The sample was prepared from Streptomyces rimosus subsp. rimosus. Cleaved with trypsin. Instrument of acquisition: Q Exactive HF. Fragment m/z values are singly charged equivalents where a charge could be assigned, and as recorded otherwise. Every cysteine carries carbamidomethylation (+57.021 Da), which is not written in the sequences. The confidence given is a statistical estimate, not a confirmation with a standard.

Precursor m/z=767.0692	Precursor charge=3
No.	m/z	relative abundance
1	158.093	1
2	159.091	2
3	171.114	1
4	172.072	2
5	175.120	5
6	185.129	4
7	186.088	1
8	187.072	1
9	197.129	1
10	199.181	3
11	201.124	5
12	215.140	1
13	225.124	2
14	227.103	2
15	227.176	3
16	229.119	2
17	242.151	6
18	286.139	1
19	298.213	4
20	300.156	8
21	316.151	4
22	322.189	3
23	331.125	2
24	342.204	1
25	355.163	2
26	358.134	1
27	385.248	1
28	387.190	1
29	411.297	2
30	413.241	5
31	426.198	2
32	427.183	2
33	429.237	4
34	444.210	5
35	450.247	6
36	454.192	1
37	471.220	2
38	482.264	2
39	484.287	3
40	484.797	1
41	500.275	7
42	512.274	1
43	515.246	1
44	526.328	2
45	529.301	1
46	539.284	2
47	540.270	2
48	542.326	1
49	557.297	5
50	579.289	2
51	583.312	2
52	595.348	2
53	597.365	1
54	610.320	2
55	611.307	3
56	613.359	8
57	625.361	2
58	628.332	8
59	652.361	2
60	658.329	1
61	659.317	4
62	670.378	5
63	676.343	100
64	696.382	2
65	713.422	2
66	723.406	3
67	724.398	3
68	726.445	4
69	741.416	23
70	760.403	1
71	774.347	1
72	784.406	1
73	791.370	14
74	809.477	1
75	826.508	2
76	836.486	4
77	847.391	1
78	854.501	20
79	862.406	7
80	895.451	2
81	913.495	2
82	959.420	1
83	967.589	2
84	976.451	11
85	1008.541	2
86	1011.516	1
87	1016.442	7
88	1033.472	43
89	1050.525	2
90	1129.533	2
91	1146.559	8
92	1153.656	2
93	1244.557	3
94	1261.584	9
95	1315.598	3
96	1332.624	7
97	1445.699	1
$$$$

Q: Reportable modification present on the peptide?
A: The answer is no.

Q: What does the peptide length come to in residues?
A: Number of residues: 21.

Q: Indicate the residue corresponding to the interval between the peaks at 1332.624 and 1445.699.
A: It works out to 113.075, which fits leucine or isoleucine (L/I) (residue mass 113.084).

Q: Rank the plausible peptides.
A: IQSDLLALLADIGNADPEQFR (confidence 99%)

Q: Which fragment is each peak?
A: y1-NH3 = 158.093; internal-IG = 171.114; internal-GN = 172.072; y1 = 175.120; internal-LA = 185.129; internal-NA = 186.088; internal-AD = 187.072; internal-LL-CO = 199.181; internal-DL-CO = 201.124; b2-NH3 = 225.124; internal-PE = 227.103; internal-LL = 227.176; internal-DL = 229.119; b2 = 242.151; internal-DIG = 286.139; internal-LLA = 298.213; internal-LAD = 300.156; internal-SDL = 316.151; y2 = 322.189; internal-QSD = 331.125; internal-DLL = 342.204; internal-PEQ = 355.163; internal-GNAD = 358.134; internal-LLAL = 411.297; internal-DLLA = 413.241; b4-H2O = 426.198; b4-NH3 = 427.183; internal-SDLL = 429.237; b4 = 444.210; y3 = 450.247; a5 = 529.301; b5-H2O = 539.284; b5-NH3 = 540.270; b5 = 557.297; y4 = 579.289; y5-H2O = 658.329; y5-NH3 = 659.317; b6 = 670.378; y5 = 676.343; a7 = 713.422; b7-H2O = 723.406; b7 = 741.416; y6-NH3 = 774.347; y6 = 791.370; a8 = 826.508; b8-H2O = 836.486; b8 = 854.501; y7 = 862.406; y8-NH3 = 959.420; b9 = 967.589; y8 = 976.451; y9-NH3 = 1016.442; y9 = 1033.472; y10-NH3 = 1129.533; y10 = 1146.559; b11 = 1153.656; y11-NH3 = 1244.557; y11 = 1261.584; y12-NH3 = 1315.598; y12 = 1332.624; y13 = 1445.699